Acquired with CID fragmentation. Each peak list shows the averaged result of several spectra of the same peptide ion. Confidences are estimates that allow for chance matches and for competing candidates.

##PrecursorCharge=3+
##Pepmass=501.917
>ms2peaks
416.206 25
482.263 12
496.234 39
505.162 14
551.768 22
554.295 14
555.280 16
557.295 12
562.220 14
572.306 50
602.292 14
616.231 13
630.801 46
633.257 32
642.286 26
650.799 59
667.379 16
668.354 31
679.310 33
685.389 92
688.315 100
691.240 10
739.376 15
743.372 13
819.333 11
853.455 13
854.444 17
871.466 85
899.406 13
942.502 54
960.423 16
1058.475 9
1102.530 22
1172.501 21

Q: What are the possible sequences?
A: KN(deam)GTC(cam)AWLRPDGK
Est. probability: 99%

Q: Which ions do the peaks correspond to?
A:
- 416.206: y4
- 482.263: internal LRPD
- 496.234: prec-NH3+++
- 551.768: y9++
- 554.295: y5-H2O
- 555.280: y5-NH3
- 562.220: b5
- 572.306: y5
- 602.292: y10++
- 616.231: b6-NH3
- 630.801: y11++
- 633.257: b6
- 642.286: b11-NH3++
- 650.799: b11++
- 667.379: y6-H2O
- 679.310: b12++
- 685.389: y6
- 688.315: y12++
- 819.333: b7
- 853.455: y7-H2O
- 854.444: y7-NH3
- 871.466: y7
- 942.502: y8
- 1102.530: y9

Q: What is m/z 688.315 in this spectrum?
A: Identity of m/z 688.315: y12++ - the last 12 residues (NGTCAWLRPDGK), charge 2+.

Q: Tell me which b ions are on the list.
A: b5, b6, b7, b11 and b12.

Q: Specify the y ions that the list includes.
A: y4, y5, y6, y7, y8, y9, y10, y11 and y12.

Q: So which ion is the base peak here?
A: At m/z 688.315: y12++, corresponding to the last 12 residues (NGTCAWLRPDGK), charge 2+.